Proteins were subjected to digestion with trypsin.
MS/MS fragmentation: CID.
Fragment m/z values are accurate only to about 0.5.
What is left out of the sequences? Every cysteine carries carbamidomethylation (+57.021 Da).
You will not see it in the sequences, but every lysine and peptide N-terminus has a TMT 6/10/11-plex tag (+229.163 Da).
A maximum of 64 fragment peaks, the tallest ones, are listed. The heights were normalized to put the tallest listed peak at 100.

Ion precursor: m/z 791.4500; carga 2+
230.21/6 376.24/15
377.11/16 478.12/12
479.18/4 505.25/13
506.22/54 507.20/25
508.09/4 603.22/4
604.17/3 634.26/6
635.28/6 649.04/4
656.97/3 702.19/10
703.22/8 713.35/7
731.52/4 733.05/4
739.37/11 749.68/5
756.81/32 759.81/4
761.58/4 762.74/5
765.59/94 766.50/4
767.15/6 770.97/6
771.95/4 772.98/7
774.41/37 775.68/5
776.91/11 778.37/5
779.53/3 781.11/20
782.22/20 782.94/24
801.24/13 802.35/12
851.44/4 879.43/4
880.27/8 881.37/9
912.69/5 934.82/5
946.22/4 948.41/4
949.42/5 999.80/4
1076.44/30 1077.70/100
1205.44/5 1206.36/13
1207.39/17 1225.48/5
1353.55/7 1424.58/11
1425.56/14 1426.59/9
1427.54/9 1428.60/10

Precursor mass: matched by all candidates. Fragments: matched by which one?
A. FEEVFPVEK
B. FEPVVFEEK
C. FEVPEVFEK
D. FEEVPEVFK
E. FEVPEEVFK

Choice B (FEPVVFEEK). b and y ions with a match: 12 for A, 15 for B, 11 for C, 8 for D and 9 for E.

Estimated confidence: 0.99
Ion assignments: {"1077.70": "b7", "506.22": "b2", "1076.44": "y7", "507.20": "b2 isotope", "781.11": "y4", "377.11": "b1", "376.24": "y1", "505.25": "y2", "1206.36": "b8", "801.24": "b5", "478.12": "a2", "702.19": "b4", "880.27": "y5", "634.26": "y3", "1205.44": "y8", "603.22": "b3", "948.41": "b6"}